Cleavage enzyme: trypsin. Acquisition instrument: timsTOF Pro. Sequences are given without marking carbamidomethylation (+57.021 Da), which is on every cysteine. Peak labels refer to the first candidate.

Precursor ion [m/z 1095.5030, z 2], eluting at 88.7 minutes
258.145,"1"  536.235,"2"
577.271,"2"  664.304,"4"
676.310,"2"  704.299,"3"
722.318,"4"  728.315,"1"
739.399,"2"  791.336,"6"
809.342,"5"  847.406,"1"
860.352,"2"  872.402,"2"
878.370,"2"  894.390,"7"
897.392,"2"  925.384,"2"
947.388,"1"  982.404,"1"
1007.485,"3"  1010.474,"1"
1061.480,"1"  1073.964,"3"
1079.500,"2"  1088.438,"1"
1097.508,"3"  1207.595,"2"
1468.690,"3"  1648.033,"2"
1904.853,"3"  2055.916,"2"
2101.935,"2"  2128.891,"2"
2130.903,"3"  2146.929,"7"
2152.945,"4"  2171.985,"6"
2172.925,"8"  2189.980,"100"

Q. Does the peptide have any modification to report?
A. Modifications to report: none.

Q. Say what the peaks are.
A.
258.145  a3
536.235  b5
577.271  y4
664.304  y5
704.299  b6-H2O
722.318  b6
791.336  b7-H2O
809.342  b7
878.370  b8-H2O
894.390  y7
1007.485  y8
1207.595  y10
1468.690  y13
1904.853  y16

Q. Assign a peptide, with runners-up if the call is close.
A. DGLYSWSSSLSLTESEWSR
Confidence: 99%